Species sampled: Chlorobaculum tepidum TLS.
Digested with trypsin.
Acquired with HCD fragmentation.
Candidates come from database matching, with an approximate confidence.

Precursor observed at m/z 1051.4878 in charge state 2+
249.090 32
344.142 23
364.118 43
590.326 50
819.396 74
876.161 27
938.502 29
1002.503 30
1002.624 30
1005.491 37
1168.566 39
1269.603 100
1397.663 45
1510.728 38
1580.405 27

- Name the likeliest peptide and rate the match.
  1. TM[Oxidation]DLDLQTYSVGGDSTINR, 99%

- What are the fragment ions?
  b2	249.090
int(DLD)	344.142
b3	364.118
y5	590.326
y8	819.396
y10	1005.491
y11	1168.566
y12	1269.603
y13	1397.663

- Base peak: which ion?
  Peak m/z 1269.603 -> y12: the last 12 residues (TYSVGGDSTINR), charge 1+.

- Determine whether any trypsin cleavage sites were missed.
  No missed cleavages.

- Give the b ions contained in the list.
  b2 and b3.

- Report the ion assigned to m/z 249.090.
  Peak m/z 249.090 -> b2: the first 2 residues (TM), charge 1+.